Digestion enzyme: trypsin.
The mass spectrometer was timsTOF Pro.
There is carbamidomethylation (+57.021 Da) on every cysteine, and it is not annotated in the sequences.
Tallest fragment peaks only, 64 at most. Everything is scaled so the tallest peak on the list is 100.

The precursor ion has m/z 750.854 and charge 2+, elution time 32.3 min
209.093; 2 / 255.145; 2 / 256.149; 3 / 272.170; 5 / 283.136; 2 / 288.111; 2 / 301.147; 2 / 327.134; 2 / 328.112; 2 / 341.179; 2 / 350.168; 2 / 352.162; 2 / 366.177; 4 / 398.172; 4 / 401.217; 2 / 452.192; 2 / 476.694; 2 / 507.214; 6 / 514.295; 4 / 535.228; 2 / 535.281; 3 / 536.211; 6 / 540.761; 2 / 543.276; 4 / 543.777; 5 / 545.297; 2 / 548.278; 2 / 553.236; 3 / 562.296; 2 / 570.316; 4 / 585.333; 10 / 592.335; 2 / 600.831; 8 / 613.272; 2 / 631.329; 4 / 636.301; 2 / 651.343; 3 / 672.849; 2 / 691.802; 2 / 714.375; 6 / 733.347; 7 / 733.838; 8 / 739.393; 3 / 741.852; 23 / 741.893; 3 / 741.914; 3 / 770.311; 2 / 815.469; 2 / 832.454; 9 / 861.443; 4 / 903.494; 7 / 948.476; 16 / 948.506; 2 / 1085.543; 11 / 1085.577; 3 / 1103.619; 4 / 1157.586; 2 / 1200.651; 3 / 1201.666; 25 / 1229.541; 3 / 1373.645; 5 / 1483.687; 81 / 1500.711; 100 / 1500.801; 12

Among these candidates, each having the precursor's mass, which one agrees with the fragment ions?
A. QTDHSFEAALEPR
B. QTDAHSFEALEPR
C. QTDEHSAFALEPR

B.

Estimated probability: 99%
Fragment matches: 255.145 y2-NH3 | 272.170 y2 | 327.134 b3-H2O | 328.112 b3-NH3 | 398.172 b4-H2O | 401.217 y3 | 514.295 y4 | 535.228 b5-H2O | 536.211 b5-NH3 | 543.276 y9++ | 543.777 y9++ iso1 | 553.236 b5 | 585.333 y5 | 636.301 y11++ | 714.375 y6 | 741.852 precursor-H2O++ | 770.311 b7-NH3 | 861.443 y7 | 948.476 y8 | 1085.543 y9 | 1229.541 b11 | 1500.711 precursor